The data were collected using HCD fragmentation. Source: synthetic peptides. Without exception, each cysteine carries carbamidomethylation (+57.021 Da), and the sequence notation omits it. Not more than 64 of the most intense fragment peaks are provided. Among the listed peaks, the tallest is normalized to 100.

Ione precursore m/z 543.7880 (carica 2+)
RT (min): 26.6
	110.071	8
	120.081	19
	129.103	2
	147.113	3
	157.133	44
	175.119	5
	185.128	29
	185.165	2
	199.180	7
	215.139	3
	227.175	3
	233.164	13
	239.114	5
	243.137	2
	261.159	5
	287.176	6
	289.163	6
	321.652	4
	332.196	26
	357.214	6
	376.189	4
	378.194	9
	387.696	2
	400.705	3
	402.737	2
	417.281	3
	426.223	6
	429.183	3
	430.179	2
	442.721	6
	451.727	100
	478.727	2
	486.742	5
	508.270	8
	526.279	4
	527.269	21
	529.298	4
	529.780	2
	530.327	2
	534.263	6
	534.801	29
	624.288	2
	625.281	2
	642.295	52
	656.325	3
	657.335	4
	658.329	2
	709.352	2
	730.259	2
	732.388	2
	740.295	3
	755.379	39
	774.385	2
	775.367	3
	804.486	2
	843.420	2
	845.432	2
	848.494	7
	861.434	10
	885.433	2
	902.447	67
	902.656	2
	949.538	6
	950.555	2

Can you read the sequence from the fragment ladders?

With m/z 543.7880 and charge 2+, the precursor has a neutral mass of 1085.561 Da.

Take water plus a proton (19.018) as the start and read the y series from the C-terminus:
y1 175.119: +156.101 = R
y2 289.163: +114.044 = N
y3 426.223: +137.060 = H
y4 527.269: +101.046 = T
y5 642.295: +115.026 = D
y6 755.379: +113.084 = L/I
y7 902.447: +147.068 = F
From the final y ion to the whole peptide (MH+): 184.12 = perhaps A + L/I (order unknown)

The b ladder begins at 1.007 (a proton) and is read from the N-terminus:
b2 185.128: +184.121 = perhaps A + L/I (order unknown)
b3 332.196: +147.068 = F

So far the sequence reads [gap 184.121]FLDTHNR, with masses in place of the unread parts. Mass does not tell L from I, so L stands for either.

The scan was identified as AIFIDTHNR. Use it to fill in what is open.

184.121: AI, 184.121 by calculation
The peptide's calculated mass is 1085.562 Da.

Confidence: secure
Peak labels:
175.119	y1
289.163	y2
426.223	y3
527.269	y4
642.295	y5
321.652	y5++
755.379	y6
378.194	y6++
902.447	y7
451.727	y7++
508.270	y8++
185.128	b2
332.196	b3
624.288	y5-H2O
442.721	y7-H2O++
157.133	a2
233.164	int. IF-CO
239.114	int. TH
261.159	int. IF
376.189	int. FID
110.071	immonium H
120.081	immonium F